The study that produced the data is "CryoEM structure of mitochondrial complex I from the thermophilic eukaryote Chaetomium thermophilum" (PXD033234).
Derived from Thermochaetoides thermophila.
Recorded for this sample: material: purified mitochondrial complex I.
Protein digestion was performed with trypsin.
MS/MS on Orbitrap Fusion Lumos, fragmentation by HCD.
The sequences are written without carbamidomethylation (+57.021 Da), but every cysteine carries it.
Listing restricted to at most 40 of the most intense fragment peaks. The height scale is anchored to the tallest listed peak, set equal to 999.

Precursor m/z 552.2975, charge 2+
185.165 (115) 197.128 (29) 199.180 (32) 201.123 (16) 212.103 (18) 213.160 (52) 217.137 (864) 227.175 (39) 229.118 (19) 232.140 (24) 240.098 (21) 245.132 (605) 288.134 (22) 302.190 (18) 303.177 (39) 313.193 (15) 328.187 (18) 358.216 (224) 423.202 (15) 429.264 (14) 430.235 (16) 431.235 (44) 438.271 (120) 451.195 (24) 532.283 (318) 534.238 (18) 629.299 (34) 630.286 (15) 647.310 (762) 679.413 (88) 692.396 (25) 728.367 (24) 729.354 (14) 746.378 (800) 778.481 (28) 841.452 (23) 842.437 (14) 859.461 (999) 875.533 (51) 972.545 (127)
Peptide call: MLLVDTQAGR
Conf.: secure, 99%
Mods: none | Molecular formula: C46H82N14O15S | Theoretical neutral mass: 1102.5805 Da | Precursor mass error: -0.0 ppm | Matched intensity: 91% | Bonds covered: 8 of 9 | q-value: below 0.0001 | Source protein: Glutamate synthase [NADH] (CTHT_0008270, G0S005) | Observed mass: 1102.580 Da | Order taken from the database: G9-R10
Fragment ions:
| m/z | ion |
|---|---|
| 859.461 | y8 |
| 217.137 | a2 |
| 746.378 | y7 |
| 647.310 | y6 |
| 245.132 | b2 |
| 532.283 | y5 |
| 358.216 | b3 |
| 972.545 | y9 |
| 185.165 | internal LV-CO |
| 213.160 | internal LV |
| 431.235 | y4 |
| 303.177 | y3 |
| 227.175 | internal LL |
| 629.299 | y6-H2O |
| 199.180 | internal LL-CO |
| 728.367 | y7-H2O |
| 232.140 | y2 |
| 841.452 | y8-H2O |
| 328.187 | internal LVD |
| 430.235 | y8++ |
| 630.286 | y6-NH3 |
| 842.437 | y8-NH3 |
| 729.354 | y7-NH3 |